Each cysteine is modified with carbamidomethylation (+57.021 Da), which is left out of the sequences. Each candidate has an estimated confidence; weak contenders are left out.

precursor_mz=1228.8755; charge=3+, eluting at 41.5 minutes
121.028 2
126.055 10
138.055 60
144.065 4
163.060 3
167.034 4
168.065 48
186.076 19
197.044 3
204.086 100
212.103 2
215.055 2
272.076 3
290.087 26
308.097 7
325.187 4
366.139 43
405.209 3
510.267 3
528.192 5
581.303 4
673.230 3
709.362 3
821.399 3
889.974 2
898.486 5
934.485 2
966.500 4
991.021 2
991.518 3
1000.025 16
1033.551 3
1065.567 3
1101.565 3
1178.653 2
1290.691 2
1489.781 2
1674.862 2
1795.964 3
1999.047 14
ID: NPLGQAQSAVVIN[Glycan:HexNAc3Hex6NeuGc1]VTER (prob. 90%)
Modifications: an N-glycan of composition HexNAc3Hex6NeuGc1 on N13
Molecular formula: C147H246N28O80
Calculated mass: 3683.6042 Da
Mass error: +0.1 ppm
Bonds covered: 9 of 16
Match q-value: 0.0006
Protein: Leukemia inhibitory factor receptor (Lifr, P42703)
Protein positions: 409-425
Species: Mus musculus
Measured neutral mass: 3683.605 Da
Matched peaks: 204.086 = oxonium HexNAc | 138.055 = oxonium HexNAc fragment | 168.065 = oxonium HexNAc-2H2O | 366.139 = oxonium HexHexNAc | 290.087 = oxonium NeuGc-H2O | 186.076 = oxonium HexNAc-H2O | 1000.025 = Y1 2+ | 1999.047 = Y1 | 308.097 = oxonium NeuGc | 898.486 = Y0 2+ | 528.192 = oxonium Hex2HexNAc | 966.500 = b10 | 325.187 = b3 | 581.303 = b6 | 144.065 = oxonium HexNAc fragment | 405.209 = y3 | 510.267 = b5 | 1101.565 = Y2 2+ | 709.362 = b7 | 1795.964 = Y0 | 1065.567 = b11 | 212.103 = b2 | 1178.653 = b12

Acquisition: The sample was taken from Mus musculus. Experimental condition: material: blood plasma. Cleaved with trypsin. Fragmentation = HCD.